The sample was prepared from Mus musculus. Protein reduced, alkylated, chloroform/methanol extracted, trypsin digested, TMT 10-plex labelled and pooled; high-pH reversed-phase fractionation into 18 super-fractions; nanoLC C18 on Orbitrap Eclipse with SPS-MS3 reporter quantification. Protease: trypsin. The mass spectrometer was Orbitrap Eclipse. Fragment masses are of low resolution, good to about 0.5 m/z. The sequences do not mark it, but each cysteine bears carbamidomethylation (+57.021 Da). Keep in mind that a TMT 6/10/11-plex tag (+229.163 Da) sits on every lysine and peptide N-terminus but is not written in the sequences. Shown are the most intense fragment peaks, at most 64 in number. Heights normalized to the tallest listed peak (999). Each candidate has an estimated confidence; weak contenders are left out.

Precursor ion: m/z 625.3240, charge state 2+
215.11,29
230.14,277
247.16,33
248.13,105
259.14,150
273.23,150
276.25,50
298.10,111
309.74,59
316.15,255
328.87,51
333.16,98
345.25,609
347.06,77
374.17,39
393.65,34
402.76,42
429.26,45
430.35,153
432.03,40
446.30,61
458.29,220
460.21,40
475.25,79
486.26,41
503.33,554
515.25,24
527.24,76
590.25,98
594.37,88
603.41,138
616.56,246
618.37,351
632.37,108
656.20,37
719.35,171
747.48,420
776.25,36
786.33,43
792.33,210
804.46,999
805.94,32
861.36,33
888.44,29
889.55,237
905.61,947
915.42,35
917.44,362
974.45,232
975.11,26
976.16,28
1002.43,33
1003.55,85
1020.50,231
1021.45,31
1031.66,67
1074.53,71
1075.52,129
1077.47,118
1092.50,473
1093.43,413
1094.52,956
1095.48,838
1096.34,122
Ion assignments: 276.25 = y_2 | 333.16 = y_3 | 446.30 = y_4 | 503.33 = y_5 | 632.37 = y_6 | 792.33 = y_7 | 905.61 = y_8 | 345.25 = b_1 | 458.29 = b_2 | 618.37 = b_3 | 747.48 = b_4 | 804.46 = b_5 | 917.44 = b_6 | 974.45 = b_7 | 1075.52 = b_8 | 259.14 = y_2-NH3 | 316.15 = y_3-NH3 | 429.26 = y_4-NH3 | 486.26 = y_5-NH3 | 888.44 = y_8-NH3 | 786.33 = b_5-H2O | 430.35 = a_2 | 590.25 = a_3 | 719.35 = a_4 | 889.55 = a_6 | 616.56 = p-H2O++
Peptide candidates:
  DLCEGIGTR	0.99
PTMs: only the fixed ones; Chemical formula: C48[13C]4H89N14[15N]O18S; Monoisotopic mass: 1248.6335 Da; Error: -0.1 ppm; Intensity explained: 57%; Taxon: Mus musculus; Measured neutral mass: 1248.633 Da; Order not shown by the fragments: none